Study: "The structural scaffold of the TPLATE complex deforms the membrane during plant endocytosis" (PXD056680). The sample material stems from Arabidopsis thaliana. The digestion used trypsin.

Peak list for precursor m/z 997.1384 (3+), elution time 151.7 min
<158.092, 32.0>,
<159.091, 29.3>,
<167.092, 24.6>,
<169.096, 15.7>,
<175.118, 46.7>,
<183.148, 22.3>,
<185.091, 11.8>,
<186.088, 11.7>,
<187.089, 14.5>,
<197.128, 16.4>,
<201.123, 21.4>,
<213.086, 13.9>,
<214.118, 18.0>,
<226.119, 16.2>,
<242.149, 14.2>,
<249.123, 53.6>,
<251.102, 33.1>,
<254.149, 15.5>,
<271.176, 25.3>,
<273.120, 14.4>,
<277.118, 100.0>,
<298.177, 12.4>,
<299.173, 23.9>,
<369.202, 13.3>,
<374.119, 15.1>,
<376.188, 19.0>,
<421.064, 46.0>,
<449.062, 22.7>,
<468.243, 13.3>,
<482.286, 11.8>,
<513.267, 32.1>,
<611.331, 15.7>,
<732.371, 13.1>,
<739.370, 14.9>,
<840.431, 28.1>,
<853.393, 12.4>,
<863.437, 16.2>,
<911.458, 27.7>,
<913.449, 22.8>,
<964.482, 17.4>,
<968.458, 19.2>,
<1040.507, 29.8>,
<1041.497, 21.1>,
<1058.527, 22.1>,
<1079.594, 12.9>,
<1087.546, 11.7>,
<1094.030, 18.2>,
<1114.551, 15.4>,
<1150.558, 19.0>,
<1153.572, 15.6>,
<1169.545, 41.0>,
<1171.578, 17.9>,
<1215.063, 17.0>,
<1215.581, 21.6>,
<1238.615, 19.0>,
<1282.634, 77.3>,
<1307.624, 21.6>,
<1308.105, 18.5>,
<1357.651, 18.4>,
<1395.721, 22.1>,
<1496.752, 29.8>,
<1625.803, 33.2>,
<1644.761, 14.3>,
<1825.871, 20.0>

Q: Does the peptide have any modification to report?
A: Yes, the peptide is modified: carbamidomethylation on H24.

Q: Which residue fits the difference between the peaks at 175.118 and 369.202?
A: Observed difference: 194.084. Matching residue: histidine (H) with carbamidomethylation. Residue mass: 194.080.

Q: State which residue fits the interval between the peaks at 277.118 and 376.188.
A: The difference is 99.070, which corresponds to valine (V), residue mass 99.068.

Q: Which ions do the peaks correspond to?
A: 158.092 is y1-NH3 | 175.118 is y1 | 186.088 is int NA | 201.123 is int TV | 214.118 is int VN | 249.123 is a2 | 277.118 is b2 | 369.202 is y2 | 374.119 is int EDE | 376.188 is b3 | 482.286 is y3 | 611.331 is y4 | 840.431 is y6 | 911.458 is y7 | 1040.507 is y8 | 1150.558 is y19²⁺ | 1169.545 is y9 | 1215.063 is y20²⁺ | 1282.634 is y10 | 1307.624 is y22²⁺ | 1395.721 is y11 | 1496.752 is y12 | 1625.803 is y13

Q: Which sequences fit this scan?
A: {"FEVNAEDEETTVETILEEATQEIH[Carbamidomethyl]R": "good"}

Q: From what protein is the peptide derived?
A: Acetyl-CoA carboxylase 2 (ACC2, F4I1L3), residues 1492 to 1516; the same sequence is also encoded elsewhere (other genes: 4).

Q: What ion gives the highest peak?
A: It is b2 at m/z 277.118: the first 2 residues (FE), charge 1+.

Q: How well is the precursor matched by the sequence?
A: The theoretical m/z is 997.1351, which gives an error of +3.3 ppm.